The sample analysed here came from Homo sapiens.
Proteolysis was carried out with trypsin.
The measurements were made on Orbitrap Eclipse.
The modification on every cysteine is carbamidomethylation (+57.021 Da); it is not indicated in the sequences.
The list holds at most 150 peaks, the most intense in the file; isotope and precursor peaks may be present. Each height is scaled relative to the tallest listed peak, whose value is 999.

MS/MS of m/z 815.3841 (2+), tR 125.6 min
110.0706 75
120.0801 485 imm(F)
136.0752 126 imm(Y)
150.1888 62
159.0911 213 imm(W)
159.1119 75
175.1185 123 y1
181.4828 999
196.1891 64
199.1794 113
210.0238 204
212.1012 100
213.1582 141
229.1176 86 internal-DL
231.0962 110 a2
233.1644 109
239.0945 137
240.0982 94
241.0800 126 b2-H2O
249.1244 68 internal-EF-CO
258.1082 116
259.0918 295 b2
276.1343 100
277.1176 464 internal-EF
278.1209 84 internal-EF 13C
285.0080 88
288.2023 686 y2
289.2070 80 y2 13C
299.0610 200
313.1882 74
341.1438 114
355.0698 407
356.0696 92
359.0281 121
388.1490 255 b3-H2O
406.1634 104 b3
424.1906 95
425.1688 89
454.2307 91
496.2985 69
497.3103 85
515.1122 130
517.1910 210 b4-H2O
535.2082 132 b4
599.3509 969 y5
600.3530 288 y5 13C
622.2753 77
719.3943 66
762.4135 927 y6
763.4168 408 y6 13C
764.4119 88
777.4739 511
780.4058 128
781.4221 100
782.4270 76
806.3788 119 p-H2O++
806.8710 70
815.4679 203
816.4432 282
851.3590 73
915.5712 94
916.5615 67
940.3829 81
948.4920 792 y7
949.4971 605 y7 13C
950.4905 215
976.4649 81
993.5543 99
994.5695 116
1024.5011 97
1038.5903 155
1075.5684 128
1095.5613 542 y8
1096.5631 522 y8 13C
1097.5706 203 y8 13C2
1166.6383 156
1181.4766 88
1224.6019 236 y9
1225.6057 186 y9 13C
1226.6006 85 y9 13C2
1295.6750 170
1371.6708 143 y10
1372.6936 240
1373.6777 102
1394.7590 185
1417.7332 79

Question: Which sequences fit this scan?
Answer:
1. Q(+0.98)EFEFWYPVDLR | 99%

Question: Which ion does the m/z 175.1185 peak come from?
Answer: m/z 175.1185 is y1: the last residue (R), charge 1+.